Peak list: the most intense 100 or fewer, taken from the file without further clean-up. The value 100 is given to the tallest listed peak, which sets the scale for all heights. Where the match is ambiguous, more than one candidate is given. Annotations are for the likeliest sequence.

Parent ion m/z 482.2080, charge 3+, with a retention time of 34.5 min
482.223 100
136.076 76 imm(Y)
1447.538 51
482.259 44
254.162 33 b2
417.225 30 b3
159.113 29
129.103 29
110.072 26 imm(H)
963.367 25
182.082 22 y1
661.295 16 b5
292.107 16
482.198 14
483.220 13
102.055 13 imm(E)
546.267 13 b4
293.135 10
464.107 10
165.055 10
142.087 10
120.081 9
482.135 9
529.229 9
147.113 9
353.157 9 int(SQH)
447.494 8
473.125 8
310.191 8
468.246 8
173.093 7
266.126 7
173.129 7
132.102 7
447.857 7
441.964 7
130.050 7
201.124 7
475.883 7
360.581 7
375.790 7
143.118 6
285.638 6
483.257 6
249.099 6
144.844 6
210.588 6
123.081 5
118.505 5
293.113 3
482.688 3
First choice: RPYEDSSQHYY
Confidence: 0.98
Lower-ranked matches: none
Precursor mass error: -2.3 ppm | Explained intensity: 30% | Bond coverage: 5 of 10 | Source protein: Protein SSXT (SS18, Q15532) | Species: Homo sapiens | Stretches of unproven order: R1-P2, S6-Y10

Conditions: The sample comes from Homo sapiens. Protease digestion: not performed. Instrument | orbitrap.